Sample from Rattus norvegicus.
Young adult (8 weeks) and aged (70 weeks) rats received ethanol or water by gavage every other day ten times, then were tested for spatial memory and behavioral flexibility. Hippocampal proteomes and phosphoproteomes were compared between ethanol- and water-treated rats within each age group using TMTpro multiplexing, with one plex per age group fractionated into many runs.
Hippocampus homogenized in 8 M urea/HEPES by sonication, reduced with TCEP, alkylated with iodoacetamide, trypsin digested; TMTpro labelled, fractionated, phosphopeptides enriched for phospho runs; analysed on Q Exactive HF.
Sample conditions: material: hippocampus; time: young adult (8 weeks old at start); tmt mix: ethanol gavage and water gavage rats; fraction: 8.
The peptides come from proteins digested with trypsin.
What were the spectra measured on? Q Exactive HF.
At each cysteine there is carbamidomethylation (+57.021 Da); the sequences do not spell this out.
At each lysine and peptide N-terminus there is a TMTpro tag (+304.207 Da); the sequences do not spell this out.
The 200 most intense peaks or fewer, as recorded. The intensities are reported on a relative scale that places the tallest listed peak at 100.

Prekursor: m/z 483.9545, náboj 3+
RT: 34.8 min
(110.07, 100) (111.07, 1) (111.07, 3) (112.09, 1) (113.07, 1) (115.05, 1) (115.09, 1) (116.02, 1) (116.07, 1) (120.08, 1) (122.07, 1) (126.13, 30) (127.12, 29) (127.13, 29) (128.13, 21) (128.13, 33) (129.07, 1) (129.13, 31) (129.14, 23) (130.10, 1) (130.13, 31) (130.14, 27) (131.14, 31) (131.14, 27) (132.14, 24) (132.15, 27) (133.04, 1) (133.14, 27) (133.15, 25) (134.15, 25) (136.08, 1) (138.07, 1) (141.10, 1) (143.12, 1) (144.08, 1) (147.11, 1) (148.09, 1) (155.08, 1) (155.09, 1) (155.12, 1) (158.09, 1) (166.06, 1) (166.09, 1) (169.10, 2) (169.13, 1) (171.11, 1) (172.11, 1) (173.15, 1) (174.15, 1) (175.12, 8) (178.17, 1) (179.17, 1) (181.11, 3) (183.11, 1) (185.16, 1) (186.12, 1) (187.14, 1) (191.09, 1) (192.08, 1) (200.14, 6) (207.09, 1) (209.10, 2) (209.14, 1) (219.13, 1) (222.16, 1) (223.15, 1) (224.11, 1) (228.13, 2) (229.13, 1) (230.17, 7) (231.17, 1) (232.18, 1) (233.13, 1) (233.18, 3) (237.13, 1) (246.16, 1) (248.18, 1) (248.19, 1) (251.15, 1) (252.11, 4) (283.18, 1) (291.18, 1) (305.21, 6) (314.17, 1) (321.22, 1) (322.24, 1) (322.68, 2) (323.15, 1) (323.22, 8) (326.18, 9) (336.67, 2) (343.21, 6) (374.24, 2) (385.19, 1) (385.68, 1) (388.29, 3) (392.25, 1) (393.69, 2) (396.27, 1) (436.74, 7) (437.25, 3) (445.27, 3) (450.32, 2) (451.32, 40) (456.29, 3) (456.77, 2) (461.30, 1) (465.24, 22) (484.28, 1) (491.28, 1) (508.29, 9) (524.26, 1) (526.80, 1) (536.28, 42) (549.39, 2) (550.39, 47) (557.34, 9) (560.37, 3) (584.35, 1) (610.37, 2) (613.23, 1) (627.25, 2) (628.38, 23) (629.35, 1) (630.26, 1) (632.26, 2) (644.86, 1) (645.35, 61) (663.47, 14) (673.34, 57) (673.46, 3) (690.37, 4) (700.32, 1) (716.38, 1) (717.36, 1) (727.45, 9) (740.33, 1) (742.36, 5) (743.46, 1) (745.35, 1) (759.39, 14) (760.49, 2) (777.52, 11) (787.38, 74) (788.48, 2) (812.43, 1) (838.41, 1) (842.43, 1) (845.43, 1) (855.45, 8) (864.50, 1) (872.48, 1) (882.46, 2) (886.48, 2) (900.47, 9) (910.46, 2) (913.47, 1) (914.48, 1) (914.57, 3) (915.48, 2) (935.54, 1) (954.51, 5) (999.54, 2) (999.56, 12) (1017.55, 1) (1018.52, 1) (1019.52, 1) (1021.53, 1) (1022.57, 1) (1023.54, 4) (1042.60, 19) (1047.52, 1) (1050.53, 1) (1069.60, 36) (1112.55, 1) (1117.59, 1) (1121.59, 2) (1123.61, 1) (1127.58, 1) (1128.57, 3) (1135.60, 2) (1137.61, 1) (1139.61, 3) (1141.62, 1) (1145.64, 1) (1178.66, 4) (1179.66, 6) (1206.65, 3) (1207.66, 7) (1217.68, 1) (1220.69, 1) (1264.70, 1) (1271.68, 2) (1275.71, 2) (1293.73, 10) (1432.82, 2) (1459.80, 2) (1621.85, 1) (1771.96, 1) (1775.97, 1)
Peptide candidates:
  CAHNIVK, probability 99%
Elemental formula: C51[13C]14H110N14[15N]4O16S
Monoisotopic mass: 1448.8419 Da
Explained intensity: 74%
Bond coverage: 6 of 6
Measured neutral mass: 1448.842 Da
Identified fragments:
- 110.07: immonium H
- 111.07: immonium H isotope
- 126.13: reporter
- 127.12: reporter
- 127.13: reporter
- 128.13: reporter
- 128.13: reporter
- 129.13: reporter
- 129.14: reporter
- 130.13: reporter
- 130.14: reporter
- 131.14: reporter
- 131.14: reporter
- 132.14: reporter
- 132.15: reporter
- 133.04: immonium C(cam)
- 133.14: reporter
- 133.15: reporter
- 134.15: reporter
- 181.11: internal AH-CO
- 200.14: internal NI-CO
- 209.10: internal AH
- 224.11: internal HN-CO
- 228.13: internal NI
- 252.11: internal HN
- 305.21: whole tag
- 323.15: internal AHN
- 385.19: b_4-H2O(2+)
- 385.68: b_4-NH3(2+)
- 437.25: a_1
- 451.32: y_1
- 465.24: b_1
- 508.29: a_2
- 536.28: b_2
- 550.39: y_2
- 645.35: a_3
- 663.47: y_3
- 673.34: b_3
- 759.39: a_4
- 760.49: y_4-NH3
- 777.52: y_4
- 787.38: b_4
- 872.48: a_5
- 882.46: b_5-H2O
- 900.47: b_5
- 914.57: y_5
- 999.54: b_6